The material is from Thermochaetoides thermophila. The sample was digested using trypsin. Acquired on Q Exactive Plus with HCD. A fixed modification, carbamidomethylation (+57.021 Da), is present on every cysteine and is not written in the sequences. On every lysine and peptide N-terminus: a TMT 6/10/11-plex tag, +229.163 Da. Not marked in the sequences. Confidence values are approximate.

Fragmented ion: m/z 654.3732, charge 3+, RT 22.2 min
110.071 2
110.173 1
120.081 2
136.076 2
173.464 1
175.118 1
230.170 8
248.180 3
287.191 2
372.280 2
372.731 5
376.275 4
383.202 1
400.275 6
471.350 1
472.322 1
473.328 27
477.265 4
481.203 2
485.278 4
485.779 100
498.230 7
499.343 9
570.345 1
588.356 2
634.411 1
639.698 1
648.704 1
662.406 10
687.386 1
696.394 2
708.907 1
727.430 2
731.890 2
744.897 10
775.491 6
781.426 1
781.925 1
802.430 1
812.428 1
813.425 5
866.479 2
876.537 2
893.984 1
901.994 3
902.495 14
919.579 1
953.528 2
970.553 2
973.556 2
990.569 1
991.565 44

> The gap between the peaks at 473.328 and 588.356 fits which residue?
They sit 115.028 apart, and that matches aspartate (D) (residue mass 115.027).

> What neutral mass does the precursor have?
Subtract 1.00728 from the m/z and multiply the result by 3: 1960.098 Da.

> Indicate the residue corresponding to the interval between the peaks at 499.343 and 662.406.
Observed difference: 163.063. Matching residue: tyrosine (Y). Residue mass: 163.063.

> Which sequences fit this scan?
- GLVYLTDPERDPK (almost certain, 99%)

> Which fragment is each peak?
485.779: y(6)++ | 991.565: b(7) | 473.328: y(2) | 744.897: b(11)++ | 662.406: b(4) | 499.343: b(3) | 230.170: whole tag | 498.230: DPER internal | 400.275: b(2) | 775.491: b(5) | 372.731: y(4)++ | 376.275: y(1) | 477.265: y(6)-NH3++ | 876.537: b(6) | 588.356: y(3) | 973.556: b(7)-H2O | 970.553: y(6) | 287.191: b(1) | 372.280: a(2) | 136.076: Y immonium | 731.890: y(10)++ | 953.528: y(6)-NH3 | 727.430: y(4)-NH3 | 471.350: a(3) | 781.925: y(11)++ isotope | 648.704: precursor-NH3+++ | 781.426: y(11)++ | 570.345: y(3)-H2O | 383.202: PER internal | 687.386: b(10)++ | 634.411: a(4)

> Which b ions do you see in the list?
b1, b2, b3, b4, b5, b6, b7, b10 and b11.

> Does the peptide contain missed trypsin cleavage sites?
Missed cleavages: 1; C-terminal to R10.

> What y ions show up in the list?
y1, y2, y3, y4, y6, y10 and y11.